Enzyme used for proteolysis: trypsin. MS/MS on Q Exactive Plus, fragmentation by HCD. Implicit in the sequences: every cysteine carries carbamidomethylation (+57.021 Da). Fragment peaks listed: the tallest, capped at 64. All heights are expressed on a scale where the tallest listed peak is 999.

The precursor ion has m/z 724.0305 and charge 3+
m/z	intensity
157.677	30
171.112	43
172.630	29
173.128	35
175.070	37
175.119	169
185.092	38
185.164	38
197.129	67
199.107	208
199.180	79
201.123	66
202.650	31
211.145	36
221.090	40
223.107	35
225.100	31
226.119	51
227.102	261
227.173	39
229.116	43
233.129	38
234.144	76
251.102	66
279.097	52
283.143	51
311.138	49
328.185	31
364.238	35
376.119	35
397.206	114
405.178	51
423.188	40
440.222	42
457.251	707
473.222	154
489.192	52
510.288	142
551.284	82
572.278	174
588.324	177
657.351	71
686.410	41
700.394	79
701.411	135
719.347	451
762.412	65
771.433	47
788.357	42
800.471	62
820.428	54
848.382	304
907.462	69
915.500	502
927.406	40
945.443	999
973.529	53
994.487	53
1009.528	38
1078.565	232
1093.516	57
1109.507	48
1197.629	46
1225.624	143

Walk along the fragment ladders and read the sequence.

Charge 3+ and m/z 724.0305 put the neutral mass of the precursor at 2169.070 Da.

From the C-terminus, the y series, with water plus one proton (19.018) as its origin:
y1 175.119: +156.101 = R
y? 457.251: +282.132 = residues not identified by this step
y? 572.278: +115.027 = D
y? 719.347: +147.069 = F
y? 848.382: +129.035 = E
y? 945.443: +97.061 = P
Gap from the last y ion to MH+: 1224.63 = residues not identified by this step

Take a proton (1.007) as the start and read the b series from the N-terminus:
b2 227.173: +226.166 = tentatively L/I + L/I
b3 364.238: +137.065 = H
b5 588.324: +224.086 = a gap (could be H + S, in either order)
b6 701.411: +113.087 = L/I
b7 800.471: +99.060 = V
b8 915.500: +115.029 = D
b9 1078.565: +163.065 = Y
b10 1225.624: +147.059 = F

Result: [226.166]H[224.086]LVDYFPEFD[282.132]R, incomplete where a mass is shown. L is written for L/I.

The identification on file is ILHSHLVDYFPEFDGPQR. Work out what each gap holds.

- IL: calculated 226.168, observed 226.166
- SH: calculated 224.091, observed 224.086
- GPQ: calculated 282.133, observed 282.132
The peptide's calculated mass is 2169.064 Da.

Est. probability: 99%
Marked peaks: 945.443 [y8], 457.251 [y4], 915.500 [b8], 719.347 [y6], 848.382 [y7], 227.102 [int(PE)], 1078.565 [b9], 199.107 [int(PE-CO)], 588.324 [b5], 572.278 [y5], 175.119 [y1], 473.222 [y8^2], 1225.624 [b10], 701.411 [b6], 199.180 [a2], 251.102 [int(DY-CO)], 800.471 [b7], 279.097 [int(DY)], 283.143 [int(YF-CO)], 226.119 [int(PQ)], 311.138 [int(YF)], 440.222 [y4-NH3], 227.173 [b2], 364.238 [b3], 328.185 [int(LVD)], 225.100 [int(HS)]